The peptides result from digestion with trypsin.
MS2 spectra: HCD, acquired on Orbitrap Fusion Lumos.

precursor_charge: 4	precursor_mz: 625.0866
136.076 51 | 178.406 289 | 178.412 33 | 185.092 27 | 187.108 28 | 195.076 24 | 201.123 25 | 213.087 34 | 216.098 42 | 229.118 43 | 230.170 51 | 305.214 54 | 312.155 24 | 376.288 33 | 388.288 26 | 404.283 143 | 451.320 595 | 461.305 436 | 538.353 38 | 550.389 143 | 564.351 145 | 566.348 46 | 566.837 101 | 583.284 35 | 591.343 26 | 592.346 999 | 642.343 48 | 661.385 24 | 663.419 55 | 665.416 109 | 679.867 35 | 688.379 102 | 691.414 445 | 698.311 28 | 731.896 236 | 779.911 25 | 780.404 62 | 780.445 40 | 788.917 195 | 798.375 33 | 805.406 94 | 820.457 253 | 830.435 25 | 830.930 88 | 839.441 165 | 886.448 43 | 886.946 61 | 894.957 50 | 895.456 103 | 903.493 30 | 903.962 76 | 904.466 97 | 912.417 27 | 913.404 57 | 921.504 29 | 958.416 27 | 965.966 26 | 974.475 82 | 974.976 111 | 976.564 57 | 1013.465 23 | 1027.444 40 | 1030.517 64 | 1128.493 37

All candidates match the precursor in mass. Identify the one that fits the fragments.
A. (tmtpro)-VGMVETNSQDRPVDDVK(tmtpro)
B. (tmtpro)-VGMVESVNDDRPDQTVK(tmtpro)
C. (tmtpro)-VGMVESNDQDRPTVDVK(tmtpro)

A, sequence (tmtpro)-VGMVETNSQDRPVDDVK(tmtpro).

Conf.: 99%
Identified fragments: y1 +K(tmtpro) at 451.320, y2 +V at 550.389, y3 +D at 665.416, y4 +D at 780.445, y6 +PV at 976.564, y7++ +R at 566.837, y9++ +QD at 688.379, y10++ +S at 731.896, y11++ +N at 788.917, y12++ +T at 839.441, y13++ +E at 903.962, b1 +(tmtpro)-V at 404.283, b2 +G at 461.305, b3 +M at 592.346, b4 +V at 691.414, b5 +E at 820.457, b6 +T at 921.504, b15++ at 974.475, y9-NH3++ at 679.867, y11-H2O++ at 779.911, y11-NH3++ at 780.404, y12-H2O++ at 830.435, y12-NH3++ at 830.930, y13-H2O++ at 894.957, y13-NH3++ at 895.456, b6-H2O at 903.493, b15-NH3++ at 965.966, a1 at 376.288, a3 at 564.351, a4 at 663.419, VE-CO internal at 201.123, TN internal at 216.098, VE internal at 229.118, PVD internal at 312.155, cleaved tag at 305.214, y13++ isotope at 904.466, b15++ isotope at 974.976